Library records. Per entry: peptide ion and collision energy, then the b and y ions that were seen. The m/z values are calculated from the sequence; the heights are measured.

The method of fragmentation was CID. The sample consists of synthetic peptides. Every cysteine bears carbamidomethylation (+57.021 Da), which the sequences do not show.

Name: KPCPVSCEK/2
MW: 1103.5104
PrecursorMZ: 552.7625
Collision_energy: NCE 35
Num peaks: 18
226.155 21 b2
276.155 2 y2
311.647 2 y5^2+
360.173 5 y6^2+
386.186 12 b3
440.189 20 y7^2+
479.710 15 b8^2+
483.238 2 b4
488.715 52 y8^2+
523.218 28 y4
582.307 4 b5
622.286 4 y5
669.339 2 b6
719.339 100 y6
829.370 11 b7
879.370 68 y7
958.412 24 b8
976.423 34 y8

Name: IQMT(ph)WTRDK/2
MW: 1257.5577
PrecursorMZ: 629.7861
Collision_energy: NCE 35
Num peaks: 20
242.150 98 b2
260.148 5 y4^2+
262.140 14 y2
353.188 4 y5^2+
373.190 27 b3
418.241 25 y3
443.695 6 y6^2+
499.220 11 b7^2+
509.215 36 y7^2+
519.289 52 y4
554.204 13 b4
556.733 13 b8^2+
573.244 9 y8^2+
705.368 100 y5
740.284 5 b5
841.331 3 b6
886.382 28 y6
997.432 15 b7
1017.422 77 y7
1112.459 31 b8

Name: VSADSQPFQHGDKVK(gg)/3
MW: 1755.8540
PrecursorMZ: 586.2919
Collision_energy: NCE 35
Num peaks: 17
187.108 4 b2
261.156 3 y1
360.224 1 y2
373.172 5 b4
399.217 2 y6^2+
488.319 2 y3
536.780 2 y8^2+
549.254 1 b10^2+
577.765 3 b11^2+
649.336 4 y10^2+
660.367 4 y5
692.852 16 y11^2+
748.860 1 b14^2+
750.365 19 y12^2+
785.884 100 y13^2+
797.426 3 y6
829.400 25 y14^2+